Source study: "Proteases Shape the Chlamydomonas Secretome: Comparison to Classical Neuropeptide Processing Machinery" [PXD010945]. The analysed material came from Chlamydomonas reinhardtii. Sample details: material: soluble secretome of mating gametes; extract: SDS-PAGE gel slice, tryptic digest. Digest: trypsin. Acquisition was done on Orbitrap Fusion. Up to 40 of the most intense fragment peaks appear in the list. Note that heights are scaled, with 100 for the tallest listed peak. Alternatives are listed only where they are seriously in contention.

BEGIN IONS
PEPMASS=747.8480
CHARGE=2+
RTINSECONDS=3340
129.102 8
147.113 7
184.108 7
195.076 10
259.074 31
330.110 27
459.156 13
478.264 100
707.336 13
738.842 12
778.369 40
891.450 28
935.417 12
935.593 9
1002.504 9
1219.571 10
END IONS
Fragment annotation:
y(1): 147.11
y(4): 478.26
y(6): 707.34
y(7): 778.37
y(8): 891.45
y(11): 1219.57
y(1)-H2O: 129.10
y(9)-NH3: 1002.50
b(2)-NH3: 259.07
b(3)-NH3: 330.11
b(4)-NH3: 459.16
p-H2O²⁺: 738.84
ID: QM[Oxidation]AEQIANDPSFK [99%]
PTMs: oxidation on M2
Chemical formula: C63H99N17O23S
Share of listed intensity explained: 89%
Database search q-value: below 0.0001
Residues the ladder does not order: Q1-M2, A3-Q5, N8-D9, P10-F12